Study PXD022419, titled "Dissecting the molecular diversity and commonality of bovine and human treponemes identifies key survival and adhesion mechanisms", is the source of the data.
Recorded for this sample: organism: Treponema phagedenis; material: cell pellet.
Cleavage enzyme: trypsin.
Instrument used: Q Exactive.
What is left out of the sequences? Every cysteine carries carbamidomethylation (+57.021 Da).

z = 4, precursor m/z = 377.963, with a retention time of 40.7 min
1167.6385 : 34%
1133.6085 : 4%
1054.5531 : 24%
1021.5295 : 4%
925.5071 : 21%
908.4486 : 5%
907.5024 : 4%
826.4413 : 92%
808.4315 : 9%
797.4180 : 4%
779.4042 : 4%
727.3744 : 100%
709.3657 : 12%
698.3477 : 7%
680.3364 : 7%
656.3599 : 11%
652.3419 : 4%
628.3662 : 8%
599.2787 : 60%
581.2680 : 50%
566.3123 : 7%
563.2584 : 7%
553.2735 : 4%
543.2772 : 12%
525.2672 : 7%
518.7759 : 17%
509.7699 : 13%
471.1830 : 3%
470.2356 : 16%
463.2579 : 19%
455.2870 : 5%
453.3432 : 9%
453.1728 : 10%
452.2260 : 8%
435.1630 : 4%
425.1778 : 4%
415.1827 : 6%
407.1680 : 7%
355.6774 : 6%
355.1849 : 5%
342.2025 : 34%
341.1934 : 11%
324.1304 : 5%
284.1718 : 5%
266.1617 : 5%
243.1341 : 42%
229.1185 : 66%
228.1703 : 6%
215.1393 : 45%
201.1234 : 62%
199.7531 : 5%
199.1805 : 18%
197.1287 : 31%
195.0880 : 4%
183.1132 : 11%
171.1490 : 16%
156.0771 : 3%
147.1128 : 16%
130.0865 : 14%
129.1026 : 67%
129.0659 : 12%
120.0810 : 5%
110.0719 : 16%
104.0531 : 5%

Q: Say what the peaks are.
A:
m/z 110.0719: Imm-H
m/z 129.1026: y1-H2O
m/z 130.0865: y1-NH3
m/z 147.1128: y1
m/z 195.0880: int. GH
m/z 201.1234: a2
m/z 215.1393: int. EI-CO
m/z 228.1703: int. VK
m/z 229.1185: b2
m/z 243.1341: int. EI
m/z 266.1617: y2-H2O
m/z 284.1718: y2
m/z 324.1304: int. EGH
m/z 341.1934: y3
m/z 342.2025: b3
m/z 355.1849: y6-H2O^2
m/z 355.6774: y6-NH3^2
m/z 452.2260: y4-H2O
m/z 453.1728: int. EEGH
m/z 455.2870: b4
m/z 463.2579: y8^2
m/z 470.2356: y4
m/z 518.7759: y9-H2O^2
m/z 581.2680: y5-H2O
m/z 599.2787: y5
m/z 709.3657: y6-H2O
m/z 727.3744: y6
m/z 808.4315: y7-H2O
m/z 826.4413: y7
m/z 907.5024: y8-H2O
m/z 925.5071: y8
m/z 1054.5531: y9
m/z 1167.6385: y10

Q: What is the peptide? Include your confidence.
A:
1. VEILEVVKEEGHK (near certain, 99%)